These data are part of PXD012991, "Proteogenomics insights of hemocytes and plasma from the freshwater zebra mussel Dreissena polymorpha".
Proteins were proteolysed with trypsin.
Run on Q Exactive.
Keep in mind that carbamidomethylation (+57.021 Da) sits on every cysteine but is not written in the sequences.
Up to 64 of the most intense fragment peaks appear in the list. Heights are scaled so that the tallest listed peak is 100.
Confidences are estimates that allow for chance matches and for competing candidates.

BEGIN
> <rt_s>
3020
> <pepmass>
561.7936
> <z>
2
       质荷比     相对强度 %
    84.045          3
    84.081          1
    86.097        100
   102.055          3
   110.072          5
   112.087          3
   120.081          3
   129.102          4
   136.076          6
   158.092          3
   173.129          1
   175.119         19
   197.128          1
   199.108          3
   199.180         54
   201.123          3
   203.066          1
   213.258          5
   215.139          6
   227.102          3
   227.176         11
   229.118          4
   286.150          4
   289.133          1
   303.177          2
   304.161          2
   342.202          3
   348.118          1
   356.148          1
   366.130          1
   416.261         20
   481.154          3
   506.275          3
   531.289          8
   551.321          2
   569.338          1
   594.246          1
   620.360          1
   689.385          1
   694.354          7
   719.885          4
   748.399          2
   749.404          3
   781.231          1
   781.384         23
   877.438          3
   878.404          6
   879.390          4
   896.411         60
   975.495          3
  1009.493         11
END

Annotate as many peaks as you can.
{"Q-NH3 immonium": 84.05, "L/I immonium": 86.10, "R-NH3 immonium": 112.09, "Y immonium": 136.08, "y1-NH3": 158.09, "y1": 175.12, "a2": 199.18, "int. LD-CO": 201.12, "int. DS": 203.07, "b2": 227.18, "int. LD": 229.12, "y2-NH3": 286.15, "y2": 303.18, "b3": 342.20, "int. DSY-H2O": 348.12, "int. DSY": 366.13, "y3": 416.26, "int. DSYD": 481.15, "y4": 531.29, "y5": 694.35, "y6": 781.38, "y7-H2O": 878.40, "y7-NH3": 879.39, "y7": 896.41, "y8": 1009.49}

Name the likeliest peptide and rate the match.
LLDSYDLQR
Confidence: confident, 99%

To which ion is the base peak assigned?
m/z 86.097 corresponds to L/I immonium, i.e. the immonium ion of leucine or isoleucine.

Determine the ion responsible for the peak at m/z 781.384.
The peak at m/z 781.384 is y6: the last 6 residues (SYDLQR), charge 1+.

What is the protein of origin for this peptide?
SH3 domain-containing protein (DPMN_194384, A0A9D3XYY4), residues 988 to 996; number of other genes with the same peptide: 1.

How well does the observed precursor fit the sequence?
The calculated m/z is 561.7931, so the error is +0.9 ppm.